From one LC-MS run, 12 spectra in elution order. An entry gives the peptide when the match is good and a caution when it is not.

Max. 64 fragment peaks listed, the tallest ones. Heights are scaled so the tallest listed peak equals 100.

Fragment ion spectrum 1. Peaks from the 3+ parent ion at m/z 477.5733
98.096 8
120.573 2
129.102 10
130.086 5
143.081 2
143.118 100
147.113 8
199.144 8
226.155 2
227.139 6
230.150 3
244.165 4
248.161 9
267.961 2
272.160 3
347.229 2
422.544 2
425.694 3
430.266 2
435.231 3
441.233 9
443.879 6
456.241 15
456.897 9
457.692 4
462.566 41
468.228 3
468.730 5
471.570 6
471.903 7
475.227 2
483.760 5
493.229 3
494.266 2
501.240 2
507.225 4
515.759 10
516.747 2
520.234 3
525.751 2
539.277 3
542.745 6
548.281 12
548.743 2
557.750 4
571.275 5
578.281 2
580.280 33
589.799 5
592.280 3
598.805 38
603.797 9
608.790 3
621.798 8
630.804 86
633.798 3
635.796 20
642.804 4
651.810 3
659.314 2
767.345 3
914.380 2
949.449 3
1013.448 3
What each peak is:
- y1-H2O, 129.102
- y1-NH3, 130.086
- a1, 143.118
- y1, 147.113
- y2-H2O, 230.150
- a2, 244.165
- y2, 248.161
- b2, 272.160
- y3, 347.229
- y4-CH4SO, 430.266
- precursor-CH4SO+++, 456.241
- precursor-H2O+++, 471.570
- precursor-NH3+++, 471.903
- y8-CH4SO++, 483.760
- y4, 494.266
- internal TENR, 501.240
- y8++, 515.759
- b8++, 542.745
- y9-CH4SO++, 548.281
- y9-H2O++, 571.275
- y9++, 580.280
- b9++, 592.280
- y10-CH4SO++, 598.805
- y10-H2O++, 621.798
- y10++, 630.804
- b10-H2O++, 633.798
- b10++, 642.804
What it could be:
* (+57.02)-LTENRHEM(+15.99)VTK: fair, 70%
* anything else: speculative, 30%

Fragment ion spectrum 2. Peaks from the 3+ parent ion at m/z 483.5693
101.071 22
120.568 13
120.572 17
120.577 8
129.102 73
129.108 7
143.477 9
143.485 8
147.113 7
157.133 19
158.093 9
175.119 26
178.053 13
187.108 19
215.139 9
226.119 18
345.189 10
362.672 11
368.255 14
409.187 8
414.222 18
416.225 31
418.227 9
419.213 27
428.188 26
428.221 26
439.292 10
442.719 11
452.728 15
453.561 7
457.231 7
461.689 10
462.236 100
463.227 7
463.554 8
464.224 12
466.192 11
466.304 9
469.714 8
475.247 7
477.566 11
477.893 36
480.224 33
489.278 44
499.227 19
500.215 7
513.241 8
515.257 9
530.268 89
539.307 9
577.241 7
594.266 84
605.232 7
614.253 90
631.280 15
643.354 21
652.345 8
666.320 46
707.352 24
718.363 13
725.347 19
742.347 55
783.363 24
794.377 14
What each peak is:
- y1-NH3, 158.093
- y1, 175.119
- y3-CH4SO, 345.189
- b6-H2O++, 362.672
- y3, 409.187
- y4-CH4SO, 416.225
- y7++, 418.227
- b7-H2O++, 419.213
- b3, 428.188
- b7++, 428.221
- precursor-CH4SO+++, 462.236
- precursor-H2O+++, 477.566
- precursor-NH3+++, 477.893
- y4, 480.224
- b4, 499.227
- y5-CH4SO, 530.268
- y5-NH3, 577.241
- y5, 594.266
- b5, 614.253
- y6-CH4SO, 643.354
- y6, 707.352
- b6, 742.347
What it could be:
* (+42.01)-RNDADKINAM(+15.99)SR: fair, 80%
* anything else: speculative, 20%

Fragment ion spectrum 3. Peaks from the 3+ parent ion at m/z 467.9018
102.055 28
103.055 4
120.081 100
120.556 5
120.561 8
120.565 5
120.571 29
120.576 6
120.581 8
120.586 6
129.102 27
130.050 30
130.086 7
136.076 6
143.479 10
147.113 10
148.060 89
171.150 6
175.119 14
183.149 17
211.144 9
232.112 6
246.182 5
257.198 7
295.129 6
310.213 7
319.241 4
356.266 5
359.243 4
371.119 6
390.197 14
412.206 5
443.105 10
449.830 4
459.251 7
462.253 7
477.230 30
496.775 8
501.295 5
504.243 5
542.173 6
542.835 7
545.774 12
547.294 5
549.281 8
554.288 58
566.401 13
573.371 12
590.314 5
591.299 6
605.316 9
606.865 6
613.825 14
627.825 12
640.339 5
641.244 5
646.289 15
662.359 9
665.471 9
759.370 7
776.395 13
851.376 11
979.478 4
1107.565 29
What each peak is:
- immonium E, 102.055
- immonium F, 120.081
- b2++, 129.102
- y1-H2O, 130.050
- y1, 148.060
- internal PI-CO, 183.149
- internal PI, 211.144
- b2, 257.198
- y2, 295.129
- internal PIV, 310.213
- internal D(-18.01)DDD, 443.105
- b9++, 496.775
- b10-NH3++, 545.774
- b10++, 554.288
- b5, 566.401
- b11++, 627.825
- b6, 665.471
- b10, 1107.565
What it could be:
* KKPIVVD(-18.01)DDDFE: speculative, 30%
* KKPIVVDD(-18.01)DDFE: speculative, 30%
* KKPIVVDDD(-18.01)DFE: speculative, 30%
* KKPIVVDDDD(-18.01)FE: speculative, 5%

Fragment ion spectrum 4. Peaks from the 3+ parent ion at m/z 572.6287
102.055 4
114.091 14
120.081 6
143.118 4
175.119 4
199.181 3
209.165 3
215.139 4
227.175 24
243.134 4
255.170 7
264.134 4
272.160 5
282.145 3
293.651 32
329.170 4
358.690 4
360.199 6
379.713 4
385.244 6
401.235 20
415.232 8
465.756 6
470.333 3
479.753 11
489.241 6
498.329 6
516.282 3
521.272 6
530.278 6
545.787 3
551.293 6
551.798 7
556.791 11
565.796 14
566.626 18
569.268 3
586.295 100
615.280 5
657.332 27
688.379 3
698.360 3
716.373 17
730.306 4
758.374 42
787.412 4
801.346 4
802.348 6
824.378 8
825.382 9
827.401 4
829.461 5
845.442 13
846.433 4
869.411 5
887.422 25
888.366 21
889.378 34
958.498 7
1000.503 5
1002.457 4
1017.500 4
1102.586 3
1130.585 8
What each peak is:
- immonium E, 102.055
- immonium F, 120.081
- y1, 175.119
- internal EI-CO, 215.139
- internal EI, 243.134
- y5++, 293.651
- y6++, 329.170
- b5++, 358.690
- y3, 360.199
- b6++, 415.232
- b7++, 479.753
- y4, 489.241
- b8-H2O++, 521.272
- b8++, 530.278
- b9-H2O++, 556.791
- b9++, 565.796
- precursor-H2O+++, 566.626
- y5-NH3, 569.268
- y5, 586.295
- y6, 657.332
- a5, 688.379
- b5-H2O, 698.360
- b5, 716.373
- y7, 758.374
- b6, 829.461
- y8-H2O, 869.411
- y8, 887.422
- b7, 958.498
- y9, 1000.503
- a9, 1102.586
- b9, 1130.585
What it could be:
* (+26.02)-REKFEIETAPENAR: fair, 75%
* anything else: speculative, 25%

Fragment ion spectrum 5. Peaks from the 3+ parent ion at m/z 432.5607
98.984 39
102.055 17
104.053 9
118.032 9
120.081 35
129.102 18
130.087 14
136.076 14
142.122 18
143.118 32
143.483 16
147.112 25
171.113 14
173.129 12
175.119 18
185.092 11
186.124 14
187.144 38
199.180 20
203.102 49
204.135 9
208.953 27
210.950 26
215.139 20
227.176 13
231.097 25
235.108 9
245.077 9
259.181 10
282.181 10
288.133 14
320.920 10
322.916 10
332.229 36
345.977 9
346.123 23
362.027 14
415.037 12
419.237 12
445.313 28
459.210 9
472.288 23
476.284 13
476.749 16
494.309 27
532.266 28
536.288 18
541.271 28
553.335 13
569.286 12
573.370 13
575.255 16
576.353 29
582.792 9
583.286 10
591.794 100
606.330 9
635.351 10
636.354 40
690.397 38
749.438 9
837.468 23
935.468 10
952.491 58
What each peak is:
- immonium E, 102.055
- immonium M, 104.053
- immonium F, 120.081
- y1-H2O, 129.102
- y1-NH3, 130.087
- y1, 147.112
- a2, 187.144
- internal TE-CO, 203.102
- b2, 215.139
- internal TE, 231.097
- internal ED, 245.077
- y2, 332.229
- internal TED, 346.123
- y6++, 419.237
- y3, 445.313
- b4, 459.210
- y7++, 476.749
- y8-H2O++, 532.266
- y8++, 541.271
- y4, 576.353
- y9-H2O++, 582.792
- y9-NH3++, 583.286
- y9++, 591.794
- y5, 690.397
- y6, 837.468
- y7-NH3, 935.468
- y7, 952.491
What it could be:
* ITEDFNMLK(+57.02)K: fair, 75%
* anything else: speculative, 25%

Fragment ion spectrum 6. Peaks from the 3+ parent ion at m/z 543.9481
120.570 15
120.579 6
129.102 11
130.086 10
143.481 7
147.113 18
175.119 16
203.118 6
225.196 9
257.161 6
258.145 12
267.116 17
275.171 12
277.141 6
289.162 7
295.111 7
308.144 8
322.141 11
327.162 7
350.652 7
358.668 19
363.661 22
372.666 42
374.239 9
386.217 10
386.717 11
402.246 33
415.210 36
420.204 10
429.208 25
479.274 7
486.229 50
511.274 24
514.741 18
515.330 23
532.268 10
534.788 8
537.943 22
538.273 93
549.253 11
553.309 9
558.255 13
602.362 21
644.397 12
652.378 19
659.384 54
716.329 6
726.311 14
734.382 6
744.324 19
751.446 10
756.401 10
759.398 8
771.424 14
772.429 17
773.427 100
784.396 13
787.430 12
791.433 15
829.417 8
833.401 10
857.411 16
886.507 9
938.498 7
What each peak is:
- y1, 175.119
- internal GSI, 258.145
- y2, 289.162
- b4++, 322.141
- b5-H2O++, 363.661
- b5++, 372.666
- y3, 402.246
- b6-H2O++, 420.204
- b6++, 429.208
- b7++, 486.229
- b8++, 514.741
- y4, 515.330
- precursor-H2O+++, 537.943
- precursor-NH3+++, 538.273
- b9-H2O++, 549.253
- b9++, 558.255
- y5, 602.362
- y6, 659.384
- a5, 716.329
- b5-H2O, 726.311
- b5, 744.324
- y7-NH3, 756.401
- y7, 773.427
- a6, 829.417
- b6, 857.411
- y8, 886.507
What it could be:
* (+26.02)-HRYC(+57.02)TLNGSILNR: fair, 70%
* anything else: speculative, 30%

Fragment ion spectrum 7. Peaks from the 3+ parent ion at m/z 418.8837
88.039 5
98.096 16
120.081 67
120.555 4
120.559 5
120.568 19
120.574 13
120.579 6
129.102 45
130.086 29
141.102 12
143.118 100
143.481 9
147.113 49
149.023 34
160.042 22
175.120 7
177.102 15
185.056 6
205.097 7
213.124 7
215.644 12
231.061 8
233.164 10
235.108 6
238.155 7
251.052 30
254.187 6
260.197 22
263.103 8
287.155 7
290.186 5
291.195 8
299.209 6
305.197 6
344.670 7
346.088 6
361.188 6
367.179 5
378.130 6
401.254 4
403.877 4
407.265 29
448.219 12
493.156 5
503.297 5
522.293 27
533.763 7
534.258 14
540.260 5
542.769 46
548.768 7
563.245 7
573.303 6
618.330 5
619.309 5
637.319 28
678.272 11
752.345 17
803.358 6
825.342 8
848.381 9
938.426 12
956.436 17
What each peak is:
- immonium D, 88.039
- immonium F, 120.081
- y1-H2O, 129.102
- y1-NH3, 130.086
- b2-H2O++, 141.102
- a1, 143.118
- y1, 147.113
- internal GF-CO, 177.102
- internal GF, 205.097
- internal DD, 231.061
- internal FD-CO, 235.108
- y2, 260.197
- internal FD, 263.103
- b2, 299.209
- internal DDD, 346.088
- b6++, 367.179
- internal FDD, 378.130
- y3, 407.265
- internal KGFD, 448.219
- internal FDDD, 493.156
- b4, 503.297
- y4, 522.293
- y9-H2O++, 533.763
- y9-NH3++, 534.258
- y9++, 542.769
- b5, 618.330
- y5-H2O, 619.309
- y5, 637.319
- y6, 752.345
- b7, 848.381
- y8-H2O, 938.426
- y8, 956.436
What it could be:
* (+57.02)-IKGFDDDFIK: fair, 75%
* IK(+57.02)GFDDDFIK: speculative, 10%
* anything else: speculative, 15%

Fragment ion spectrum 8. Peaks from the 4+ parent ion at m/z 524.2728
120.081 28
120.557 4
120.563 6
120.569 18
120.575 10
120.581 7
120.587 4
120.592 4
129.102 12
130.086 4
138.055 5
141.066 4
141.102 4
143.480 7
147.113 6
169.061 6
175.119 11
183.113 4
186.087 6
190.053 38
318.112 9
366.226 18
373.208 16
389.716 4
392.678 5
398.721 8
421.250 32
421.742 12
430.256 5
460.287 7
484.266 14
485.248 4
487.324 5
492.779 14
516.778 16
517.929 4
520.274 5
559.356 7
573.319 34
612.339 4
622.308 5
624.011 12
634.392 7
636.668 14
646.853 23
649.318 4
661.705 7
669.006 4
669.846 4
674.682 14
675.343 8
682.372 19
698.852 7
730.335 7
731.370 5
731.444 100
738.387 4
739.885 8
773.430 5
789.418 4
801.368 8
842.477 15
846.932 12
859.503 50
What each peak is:
- immonium F, 120.081
- y1-H2O, 129.102
- y1-NH3, 130.086
- y1, 147.113
- b2-NH3, 169.061
- b2, 186.087
- y3, 373.208
- b8-NH3++, 392.678
- y8++, 516.778
- y4, 520.274
- y9++, 573.319
- y16+++, 636.668
- y10++, 646.853
- y17+++, 674.682
- y11++, 682.372
- b7, 730.335
- y12++, 739.885
- y13++, 789.418
- b8, 801.368
- y14++, 846.932
What it could be:
* ANSKDVDAFLQRDIFPEK at M+1: firm, 99%

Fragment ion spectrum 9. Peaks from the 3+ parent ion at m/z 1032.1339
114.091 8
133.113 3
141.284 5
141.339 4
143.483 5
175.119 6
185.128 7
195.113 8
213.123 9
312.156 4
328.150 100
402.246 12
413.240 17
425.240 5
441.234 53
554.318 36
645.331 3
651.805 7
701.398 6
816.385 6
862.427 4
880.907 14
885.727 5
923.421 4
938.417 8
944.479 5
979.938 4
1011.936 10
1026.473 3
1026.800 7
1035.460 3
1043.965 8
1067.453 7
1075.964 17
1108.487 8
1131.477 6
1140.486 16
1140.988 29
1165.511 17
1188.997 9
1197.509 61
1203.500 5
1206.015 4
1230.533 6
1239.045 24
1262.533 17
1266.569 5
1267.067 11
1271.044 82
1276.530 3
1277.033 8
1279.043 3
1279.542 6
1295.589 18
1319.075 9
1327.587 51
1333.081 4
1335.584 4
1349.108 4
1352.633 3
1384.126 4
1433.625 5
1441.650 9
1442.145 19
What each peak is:
- a1, 114.091
- y1, 175.119
- a2, 185.128
- b2-H2O, 195.113
- b2, 213.123
- b3, 328.150
- y3, 402.246
- a4, 413.240
- b4, 441.234
- b5, 554.318
- y5, 645.331
- y10++, 651.805
- y13++, 816.385
- y14++, 880.907
- y15++, 938.417
- b8, 944.479
- y16-CH4SO++, 979.938
- y16++, 1011.936
- y17-CH4SO++, 1043.965
- y17-NH3++, 1067.453
- y17++, 1075.964
- y18-CH4SO++, 1108.487
- y18-H2O++, 1131.477
- y18++, 1140.486
- y18++ isotope, 1140.988
- y19-CH4SO++, 1165.511
- y19-NH3++, 1188.997
- y19++, 1197.509
- y20-CH4SO++, 1239.045
- y20-NH3++, 1262.533
- y20++, 1271.044
- y21-CH4SO++, 1295.589
- y21-NH3++, 1319.075
- y21++, 1327.587
- y22++, 1384.126
- y23++, 1441.650
- y23++ isotope, 1442.145
What it could be:
* (+42.01)-VADILFNEQM(+15.99)DETEVEERNEQDVQR: good, 90%

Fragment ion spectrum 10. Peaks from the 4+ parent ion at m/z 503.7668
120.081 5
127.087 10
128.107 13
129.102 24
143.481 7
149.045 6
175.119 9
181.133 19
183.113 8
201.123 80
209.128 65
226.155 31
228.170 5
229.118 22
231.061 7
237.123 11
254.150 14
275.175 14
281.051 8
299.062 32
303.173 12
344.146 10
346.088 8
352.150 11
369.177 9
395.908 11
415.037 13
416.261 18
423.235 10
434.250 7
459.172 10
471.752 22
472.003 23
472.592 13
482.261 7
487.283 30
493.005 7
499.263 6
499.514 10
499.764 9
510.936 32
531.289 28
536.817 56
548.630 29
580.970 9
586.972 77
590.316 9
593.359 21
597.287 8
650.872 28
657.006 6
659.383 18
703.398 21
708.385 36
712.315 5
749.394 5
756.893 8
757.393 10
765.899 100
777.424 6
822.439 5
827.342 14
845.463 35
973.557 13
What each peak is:
- a1, 127.087
- y1, 175.119
- internal DL-CO, 201.123
- a2, 226.155
- internal VK, 228.170
- internal DL, 229.118
- internal DD, 231.061
- b2-NH3, 237.123
- b2, 254.150
- internal DLD, 344.146
- internal DDD, 346.088
- b3-NH3, 352.150
- b3, 369.177
- y9+++, 395.908
- y3, 416.261
- y6++, 423.235
- y10+++, 434.250
- internal DLDD, 459.172
- y11+++, 472.592
- b4, 482.261
- y7++, 487.283
- precursor-H2O++++, 499.263
- precursor-NH3++++, 499.514
- precursor-NH3++++ isotope, 499.764
- y12+++, 510.936
- y4, 531.289
- y8++, 536.817
- y13+++, 548.630
- y14+++, 586.972
- y9++, 593.359
- b5, 597.287
- y10++, 650.872
- y5, 659.383
- y11++, 708.385
- b6, 712.315
- y12-H2O++, 756.893
- y12-NH3++, 757.393
- y12++, 765.899
- y13++, 822.439
- b7, 827.342
- y6, 845.463
- y7, 973.557
What it could be:
* (+26.02)-QVDLDDDIVKWKDIQR: fair, 70%
* anything else: speculative, 30%

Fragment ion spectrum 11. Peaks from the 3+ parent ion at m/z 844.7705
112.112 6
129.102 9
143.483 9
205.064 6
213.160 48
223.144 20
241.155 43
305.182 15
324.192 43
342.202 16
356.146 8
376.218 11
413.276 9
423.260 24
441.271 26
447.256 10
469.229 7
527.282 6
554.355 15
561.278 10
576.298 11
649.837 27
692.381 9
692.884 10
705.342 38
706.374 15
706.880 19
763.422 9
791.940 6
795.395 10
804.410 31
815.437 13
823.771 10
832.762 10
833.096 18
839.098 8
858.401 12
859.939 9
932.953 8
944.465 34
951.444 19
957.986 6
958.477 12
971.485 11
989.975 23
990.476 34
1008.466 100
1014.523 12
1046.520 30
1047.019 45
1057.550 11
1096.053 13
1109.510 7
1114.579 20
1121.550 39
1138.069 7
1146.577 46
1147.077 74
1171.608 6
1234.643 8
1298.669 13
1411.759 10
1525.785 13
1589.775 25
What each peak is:
- y1-H2O, 129.102
- y3, 305.182
- internal PEE, 356.146
- y4, 376.218
- y5, 447.256
- internal PEEI, 469.229
- y11++, 561.278
- y6, 576.298
- b11++, 649.837
- y7, 705.342
- b12++, 706.374
- b12++ isotope, 706.880
- y15++, 795.395
- y8, 804.410
- b7, 815.437
- precursor-NH3+++, 839.098
- y10-CH4SO, 944.465
- y9, 951.444
- y10, 1008.466
- y11-CH4SO, 1057.550
- y11, 1121.550
- y12, 1234.643
- b11, 1298.669
- b12, 1411.759
- y15-CH4SO, 1525.785
- y15, 1589.775
What it could be:
* (+42.01)-ITTVLNMKPEEILGM(+15.99)VEEAAGTK: tentative, 40%
* anything else: tentative, 60%

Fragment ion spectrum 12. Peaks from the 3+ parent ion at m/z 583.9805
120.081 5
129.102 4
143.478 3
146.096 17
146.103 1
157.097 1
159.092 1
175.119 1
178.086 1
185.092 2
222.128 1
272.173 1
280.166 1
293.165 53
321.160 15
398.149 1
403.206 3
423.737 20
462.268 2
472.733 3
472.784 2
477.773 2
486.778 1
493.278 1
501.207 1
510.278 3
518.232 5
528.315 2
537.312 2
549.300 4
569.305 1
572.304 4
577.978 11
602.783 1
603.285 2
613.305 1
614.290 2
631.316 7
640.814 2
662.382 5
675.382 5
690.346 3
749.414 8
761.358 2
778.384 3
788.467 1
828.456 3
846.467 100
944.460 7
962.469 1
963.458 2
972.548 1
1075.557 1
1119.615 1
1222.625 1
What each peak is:
- immonium F, 120.081
- y1, 175.119
- y3, 403.206
- y8-H2O++, 472.733
- b9-H2O++, 477.773
- b9++, 486.778
- y4-NH3, 501.207
- y4, 518.232
- b5, 528.315
- precursor-H2O+++, 577.978
- y5-H2O, 613.305
- y5-NH3, 614.290
- y5, 631.316
- b6, 675.382
- y6-NH3, 761.358
- y6, 778.384
- b7, 788.467
- y8-H2O, 944.460
- y8, 962.469
- b9, 972.548
- y9, 1075.557
- b10, 1119.615
- y10, 1222.625
What it could be:
* KSAIQFLTT(-18.01)FLDNNR: tentative, 45%
* KSAIQFLT(-18.01)TFLDNNR: tentative, 45%

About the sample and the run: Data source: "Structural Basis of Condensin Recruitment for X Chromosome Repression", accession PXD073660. Species: Caenorhabditis elegans. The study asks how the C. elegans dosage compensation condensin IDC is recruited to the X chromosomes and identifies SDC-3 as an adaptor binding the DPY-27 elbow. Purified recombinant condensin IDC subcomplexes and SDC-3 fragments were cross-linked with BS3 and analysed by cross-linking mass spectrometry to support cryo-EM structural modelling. Sample conditions: treatment: BS3 cross-linking; dose: 0.5 mM BS3; extract: in-gel trypsin digest of cross-linked bands. The protease used was trypsin. Instrument = Orbitrap Ascend.